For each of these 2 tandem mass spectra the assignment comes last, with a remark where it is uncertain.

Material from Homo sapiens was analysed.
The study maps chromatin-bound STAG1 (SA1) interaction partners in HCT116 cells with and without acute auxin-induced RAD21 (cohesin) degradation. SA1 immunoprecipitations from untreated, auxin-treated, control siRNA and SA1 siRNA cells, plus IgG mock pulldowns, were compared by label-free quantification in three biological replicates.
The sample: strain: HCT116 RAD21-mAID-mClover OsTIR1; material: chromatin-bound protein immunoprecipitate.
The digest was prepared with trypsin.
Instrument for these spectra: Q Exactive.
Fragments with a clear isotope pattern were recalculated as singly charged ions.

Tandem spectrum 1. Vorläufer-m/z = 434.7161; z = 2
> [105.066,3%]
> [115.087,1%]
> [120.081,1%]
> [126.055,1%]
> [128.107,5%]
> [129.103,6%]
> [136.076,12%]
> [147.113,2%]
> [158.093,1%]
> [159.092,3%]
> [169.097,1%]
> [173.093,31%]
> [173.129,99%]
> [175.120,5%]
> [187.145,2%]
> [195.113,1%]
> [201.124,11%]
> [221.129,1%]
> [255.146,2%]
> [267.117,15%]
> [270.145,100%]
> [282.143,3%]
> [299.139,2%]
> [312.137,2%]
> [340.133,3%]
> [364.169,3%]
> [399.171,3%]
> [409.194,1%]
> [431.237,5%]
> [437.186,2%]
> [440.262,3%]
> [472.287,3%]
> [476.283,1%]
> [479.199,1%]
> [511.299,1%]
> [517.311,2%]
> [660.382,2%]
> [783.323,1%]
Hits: no confident match

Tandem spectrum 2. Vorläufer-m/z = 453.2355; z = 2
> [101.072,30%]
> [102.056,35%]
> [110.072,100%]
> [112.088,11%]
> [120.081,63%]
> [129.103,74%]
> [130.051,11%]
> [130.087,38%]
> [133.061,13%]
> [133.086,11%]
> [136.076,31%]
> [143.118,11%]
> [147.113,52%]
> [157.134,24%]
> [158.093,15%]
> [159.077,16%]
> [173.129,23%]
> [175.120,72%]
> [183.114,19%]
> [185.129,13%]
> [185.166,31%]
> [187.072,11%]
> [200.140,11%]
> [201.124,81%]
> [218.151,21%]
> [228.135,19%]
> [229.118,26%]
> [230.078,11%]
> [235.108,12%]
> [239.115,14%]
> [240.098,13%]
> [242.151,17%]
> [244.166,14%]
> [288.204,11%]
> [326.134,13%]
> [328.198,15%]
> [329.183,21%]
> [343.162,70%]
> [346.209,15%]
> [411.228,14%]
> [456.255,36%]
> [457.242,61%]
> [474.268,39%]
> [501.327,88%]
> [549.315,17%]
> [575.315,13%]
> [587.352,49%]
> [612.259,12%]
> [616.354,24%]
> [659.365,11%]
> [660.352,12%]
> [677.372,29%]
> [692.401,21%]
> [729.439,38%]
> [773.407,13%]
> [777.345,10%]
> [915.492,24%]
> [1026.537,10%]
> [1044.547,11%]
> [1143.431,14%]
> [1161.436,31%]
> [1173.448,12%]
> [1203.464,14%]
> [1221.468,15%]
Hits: no peptide assigned